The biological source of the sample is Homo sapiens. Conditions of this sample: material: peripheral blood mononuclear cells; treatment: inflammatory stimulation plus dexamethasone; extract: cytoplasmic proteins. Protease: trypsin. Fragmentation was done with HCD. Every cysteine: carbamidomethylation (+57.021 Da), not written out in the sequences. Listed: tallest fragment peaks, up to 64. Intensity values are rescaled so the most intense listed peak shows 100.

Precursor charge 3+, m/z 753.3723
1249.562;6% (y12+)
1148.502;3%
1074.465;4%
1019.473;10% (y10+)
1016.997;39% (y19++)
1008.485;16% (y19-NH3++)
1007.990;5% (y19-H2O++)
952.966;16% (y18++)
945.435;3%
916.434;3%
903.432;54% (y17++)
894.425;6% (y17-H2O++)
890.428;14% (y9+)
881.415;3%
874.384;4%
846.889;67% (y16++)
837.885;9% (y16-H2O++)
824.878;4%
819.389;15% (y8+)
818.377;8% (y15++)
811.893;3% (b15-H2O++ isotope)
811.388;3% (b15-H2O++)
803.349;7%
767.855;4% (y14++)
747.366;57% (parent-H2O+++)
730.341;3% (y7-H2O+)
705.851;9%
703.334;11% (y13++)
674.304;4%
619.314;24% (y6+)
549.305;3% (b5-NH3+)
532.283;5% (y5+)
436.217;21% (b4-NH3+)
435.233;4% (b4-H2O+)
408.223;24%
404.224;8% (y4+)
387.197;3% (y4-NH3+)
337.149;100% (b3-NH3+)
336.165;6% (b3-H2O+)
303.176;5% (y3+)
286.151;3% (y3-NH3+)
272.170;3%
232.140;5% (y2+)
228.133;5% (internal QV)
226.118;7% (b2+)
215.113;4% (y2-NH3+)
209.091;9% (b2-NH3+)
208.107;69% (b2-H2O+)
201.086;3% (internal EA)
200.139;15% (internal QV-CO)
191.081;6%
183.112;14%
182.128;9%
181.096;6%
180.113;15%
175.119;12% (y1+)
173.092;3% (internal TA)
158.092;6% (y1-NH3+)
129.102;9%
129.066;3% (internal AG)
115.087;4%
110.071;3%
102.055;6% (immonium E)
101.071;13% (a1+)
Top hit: QPQVLGTERTEEAAESQTAGR (high, 99%)
Elemental formula: C91H152N30O37 | Monoisotopic mass: 2257.0935 Da | Intensity explained: 84% | Cleavages seen: 17 of 20 | Source protein: Apolipoprotein B receptor (APOBR, Q0VD83) | Organism: Homo sapiens | Order not shown by the fragments: Q1-P2, T10-E11, A14-E15